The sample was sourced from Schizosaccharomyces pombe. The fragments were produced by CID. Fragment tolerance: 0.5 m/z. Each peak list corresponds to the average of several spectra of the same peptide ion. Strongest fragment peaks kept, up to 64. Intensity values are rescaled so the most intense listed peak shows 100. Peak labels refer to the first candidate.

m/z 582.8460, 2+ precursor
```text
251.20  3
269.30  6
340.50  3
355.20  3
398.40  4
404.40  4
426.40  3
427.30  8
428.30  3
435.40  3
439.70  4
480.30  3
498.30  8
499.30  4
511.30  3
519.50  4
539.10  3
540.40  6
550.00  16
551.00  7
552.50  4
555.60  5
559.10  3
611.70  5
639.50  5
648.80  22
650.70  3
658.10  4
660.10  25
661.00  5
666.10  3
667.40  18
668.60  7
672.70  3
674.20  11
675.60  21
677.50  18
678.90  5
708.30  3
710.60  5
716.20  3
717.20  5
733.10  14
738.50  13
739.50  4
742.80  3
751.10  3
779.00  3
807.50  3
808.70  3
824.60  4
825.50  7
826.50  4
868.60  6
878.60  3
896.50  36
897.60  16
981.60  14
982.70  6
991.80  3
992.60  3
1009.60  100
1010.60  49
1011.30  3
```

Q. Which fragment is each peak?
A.
- 269.30: y2 +LH
- 498.30: y5 +ASA
- 667.40: b6
- 738.50: b7 +A
- 825.50: b8 +S
- 896.50: b9 +A
- 1009.60: b10 +L
- 251.20: y2-H2O
- 480.30: y5-H2O
- 878.60: b9-H2O
- 540.40: a5
- 868.60: a9
- 981.60: a10
- 427.30: y4 or a4
- 499.30: y5 13C
- 668.60: b6 13C
- 739.50: b7 13C
- 826.50: b8 13C
- 897.60: b9 13C
- 1010.60: b10 13C

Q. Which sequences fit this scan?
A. ALRNLVASALH
Estimated probability: 0.99

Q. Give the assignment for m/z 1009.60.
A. The peak at m/z 1009.60 is assigned to b10, which represents the first 10 residues (ALRNLVASAL), charge 1+.

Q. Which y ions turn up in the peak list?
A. y2 and y5.

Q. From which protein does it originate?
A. Uncharacterized protein C14C4.04 (SPAC14C4.04, O13711), residues 257 to 267.